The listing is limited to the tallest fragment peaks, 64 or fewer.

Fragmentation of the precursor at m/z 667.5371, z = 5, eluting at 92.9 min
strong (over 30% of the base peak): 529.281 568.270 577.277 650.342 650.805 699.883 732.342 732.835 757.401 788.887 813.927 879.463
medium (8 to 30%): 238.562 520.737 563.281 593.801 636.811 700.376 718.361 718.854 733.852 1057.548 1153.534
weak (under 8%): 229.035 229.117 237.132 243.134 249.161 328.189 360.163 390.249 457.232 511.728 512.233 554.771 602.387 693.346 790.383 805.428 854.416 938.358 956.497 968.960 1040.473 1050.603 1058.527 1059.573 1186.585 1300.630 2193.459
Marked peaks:
mz,ion
229.117,int. LD
237.132,b2
243.134,int. LE
328.189,int. LDV
360.163,int. MLD
390.249,y3
457.232,int. DVLE
511.728,b9-H2O++
520.737,b9++
529.281,y9++
568.270,b10-H2O++
577.277,b10++
593.801,y10++
602.387,y5
650.342,b5
650.805,b11++
699.883,y12++
732.342,b12++
757.401,y13++
788.887,b13++
805.428,y14-NH3++
813.927,y14++
854.416,b14++
879.463,y15++
956.497,y8
1040.473,b9
1057.548,y9
1153.534,b10
1186.585,y10
1300.630,b11
Leading candidate: VHRQEDMGSLFYLMLDVLETGC[Carbamidomethyl]HVLSRK, 0.99
Formula: C145H233N41O43S3
Source protein: Fetuin-B (Fetub, Q9QX79)
Neutral mass: 3332.649 Da

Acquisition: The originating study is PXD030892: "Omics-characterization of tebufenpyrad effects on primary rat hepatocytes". Sample origin: Rattus norvegicus. The study examines how the pesticide and mitochondrial complex I inhibitor tebufenpyrad affects liver cells using proteomics. Primary rat hepatocytes were exposed for 24 hours to tebufenpyrad or a DMSO solvent control in triplicate, and both cell lysates and culture media (secretome) were analysed. Cells lysed in IP lysis buffer; media proteins acetone-precipitated; urea denaturation, TCEP reduction, iodoacetamide alkylation, trypsin digestion, C18 tip desalting; LC-MS/MS on Q Exactive. Experimental condition: treatment: vehicle (DMSO); dose: 0 µM (1% DMSO); time: 24 h. The enzyme used for digestion was trypsin. These spectra were measured on Q Exactive.